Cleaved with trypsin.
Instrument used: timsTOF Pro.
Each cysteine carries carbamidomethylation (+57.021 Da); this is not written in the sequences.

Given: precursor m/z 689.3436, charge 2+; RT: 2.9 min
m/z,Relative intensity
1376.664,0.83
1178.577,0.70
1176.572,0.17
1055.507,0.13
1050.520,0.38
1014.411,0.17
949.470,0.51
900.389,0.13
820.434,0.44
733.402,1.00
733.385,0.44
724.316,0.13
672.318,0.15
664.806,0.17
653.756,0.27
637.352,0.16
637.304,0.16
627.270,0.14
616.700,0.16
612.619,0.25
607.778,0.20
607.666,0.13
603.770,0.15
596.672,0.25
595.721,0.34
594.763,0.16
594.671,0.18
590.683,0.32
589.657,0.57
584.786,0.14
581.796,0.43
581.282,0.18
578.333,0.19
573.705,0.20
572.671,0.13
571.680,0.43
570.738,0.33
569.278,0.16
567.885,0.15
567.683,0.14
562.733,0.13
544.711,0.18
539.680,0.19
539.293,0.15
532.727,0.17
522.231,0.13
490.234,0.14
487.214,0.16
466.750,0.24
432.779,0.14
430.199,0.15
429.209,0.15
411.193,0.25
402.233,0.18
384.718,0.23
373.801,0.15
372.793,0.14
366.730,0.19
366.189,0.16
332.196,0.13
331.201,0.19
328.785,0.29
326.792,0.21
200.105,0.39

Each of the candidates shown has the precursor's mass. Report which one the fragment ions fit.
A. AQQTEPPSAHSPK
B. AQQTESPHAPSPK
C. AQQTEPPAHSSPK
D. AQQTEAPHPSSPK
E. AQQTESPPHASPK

E
Matching b and y ions: 8 for A, 8 for B, 7 for C, 7 for D and 10 for E.

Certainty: 99%
Peak labels: 331.201 y3 | 402.233 y4 | 539.293 y5 | 733.402 y7 | 820.434 y8 | 949.470 y9 | 1050.520 y10 | 1178.577 y11 | 200.105 b2 | 429.209 b4 | 581.282 y11-17^2 | 411.193 b4-18 | 627.270 b6-18 | 724.316 b7-18 | 607.778 b12-17^2 | 487.214 QQTE internal